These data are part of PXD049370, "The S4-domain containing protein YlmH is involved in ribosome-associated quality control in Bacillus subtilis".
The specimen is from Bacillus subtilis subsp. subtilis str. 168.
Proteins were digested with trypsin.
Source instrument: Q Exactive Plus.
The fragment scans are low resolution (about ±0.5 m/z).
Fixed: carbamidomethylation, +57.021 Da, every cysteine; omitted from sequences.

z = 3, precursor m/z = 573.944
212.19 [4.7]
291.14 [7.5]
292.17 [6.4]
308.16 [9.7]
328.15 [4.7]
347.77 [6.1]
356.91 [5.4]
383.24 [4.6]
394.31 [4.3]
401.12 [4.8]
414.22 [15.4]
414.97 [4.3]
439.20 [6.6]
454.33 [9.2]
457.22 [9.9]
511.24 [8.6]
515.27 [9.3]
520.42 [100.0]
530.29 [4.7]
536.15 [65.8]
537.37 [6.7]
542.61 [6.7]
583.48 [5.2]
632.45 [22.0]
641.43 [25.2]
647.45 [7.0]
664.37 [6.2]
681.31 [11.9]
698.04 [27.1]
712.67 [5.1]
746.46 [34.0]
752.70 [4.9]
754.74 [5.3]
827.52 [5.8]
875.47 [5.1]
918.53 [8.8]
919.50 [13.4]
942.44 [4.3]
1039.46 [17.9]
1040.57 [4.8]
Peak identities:
  212.19 b2
  308.16 b3-H2O
  356.91 y6²⁺
  383.24 y3
  414.22 y7²⁺
  439.20 b4
  454.33 y4
  511.24 y9-H2O²⁺
  520.42 y9²⁺
  536.15 y14³⁺
  632.45 y11-H2O²⁺
  641.43 y11²⁺
  664.37 b6-NH3
  681.31 b6
  698.04 y12²⁺
  827.52 y7
  875.47 b8-H2O
  942.44 y8
  1039.46 y9
  1040.57 y9+i
Peptide: NPNIEIPDDEEAHVK
Posterior probability: 0.99
Modifications: none
Matched intensity: 69%
Backbone bonds with an ion: 10 of 14
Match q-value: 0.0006
Taxon: Bacillus subtilis
Neutral mass: 1718.810 Da
Stretches of unproven order: E5-I6, H13-K15